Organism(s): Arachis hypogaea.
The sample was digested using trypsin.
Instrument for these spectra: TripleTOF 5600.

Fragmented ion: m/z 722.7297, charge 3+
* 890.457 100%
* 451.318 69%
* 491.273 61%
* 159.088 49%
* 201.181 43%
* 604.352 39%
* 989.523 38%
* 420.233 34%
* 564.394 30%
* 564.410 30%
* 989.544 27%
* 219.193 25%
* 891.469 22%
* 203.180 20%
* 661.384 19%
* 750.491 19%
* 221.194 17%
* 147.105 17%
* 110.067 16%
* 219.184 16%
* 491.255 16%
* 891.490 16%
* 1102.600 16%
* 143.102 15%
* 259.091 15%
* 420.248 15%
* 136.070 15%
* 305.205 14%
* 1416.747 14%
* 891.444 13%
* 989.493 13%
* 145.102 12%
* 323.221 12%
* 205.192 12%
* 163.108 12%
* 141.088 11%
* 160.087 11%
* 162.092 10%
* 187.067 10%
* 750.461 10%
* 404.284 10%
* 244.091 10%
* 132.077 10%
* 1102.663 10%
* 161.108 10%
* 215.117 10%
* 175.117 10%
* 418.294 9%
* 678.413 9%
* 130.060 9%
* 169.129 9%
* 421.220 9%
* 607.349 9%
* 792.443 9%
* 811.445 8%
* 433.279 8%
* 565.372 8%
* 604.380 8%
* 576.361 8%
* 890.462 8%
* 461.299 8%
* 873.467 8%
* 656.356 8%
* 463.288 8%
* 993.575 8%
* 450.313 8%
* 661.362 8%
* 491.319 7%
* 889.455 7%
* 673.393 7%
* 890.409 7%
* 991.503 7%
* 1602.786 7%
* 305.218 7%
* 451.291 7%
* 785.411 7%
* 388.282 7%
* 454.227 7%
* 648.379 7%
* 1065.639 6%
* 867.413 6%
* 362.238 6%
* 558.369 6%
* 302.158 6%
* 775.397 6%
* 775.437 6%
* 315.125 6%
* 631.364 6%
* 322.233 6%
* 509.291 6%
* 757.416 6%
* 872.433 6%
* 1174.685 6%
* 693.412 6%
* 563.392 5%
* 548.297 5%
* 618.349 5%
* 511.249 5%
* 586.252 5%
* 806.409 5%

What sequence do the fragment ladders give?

The precursor m/z of 722.7297 at charge 3+ translates to a neutral mass of 2165.167 Da.

Start at 19.018 (water plus a proton) and follow the y series from the C-terminus:
y1 451.318: +432.300 = K(+304.21)
y2 564.410: +113.092 = L/I
y3 750.491: +186.081 = W
y5 993.575: +243.084 = possibly D + Q, or E + N, or G + W (order not shown)
Last y -> MH+ (whole peptide): 1172.60 = unidentified residues

b series read N-terminus first; origin at a proton (1.007):
b1 420.233: +419.226 = D with the terminal +304.21
b2 491.273: +71.040 = A
b3 604.352: +113.079 = L/I
b4 661.384: +57.032 = G
b5 775.437: +114.053 = N
b6 890.457: +115.020 = D
b7 989.523: +99.066 = V
b8 1102.600: +113.077 = L/I
b? 1602.786: +500.186 = unidentified residues
The gap from the last b ion to the whole peptide (MH+, less water) is 545.38, which corresponds to possibly K(+304.21) + L/I (order not shown)

The complement of y 993.575 lies 71.01 from b 1102.600: A

Result: (+304.21)-DALGNDVLA(243.084 Da)WLK(+304.21), incomplete where a mass is shown. Leu and Ile weigh the same, so both are written L.

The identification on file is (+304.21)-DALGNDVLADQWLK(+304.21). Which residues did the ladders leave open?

DQ weighs 243.086, for the gap of 243.084.
Peptide mass: 2165.194 Da (calculated).

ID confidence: 0.99
Annotation: 451.32 [y1+]; 564.41 [y2+]; 750.49 [y3+]; 993.58 [y5+]; 420.23 [b1+]; 491.27 [b2+]; 604.35 [b3+]; 661.38 [b4+]; 775.44 [b5+]; 890.46 [b6+]; 989.52 [b7+]; 1102.60 [b8+]; 1416.75 [b11+]; 1602.79 [b12+]; 757.42 [b5-H2O+]; 872.43 [b6-H2O+]; 463.29 [a2+]; 576.36 [a3+]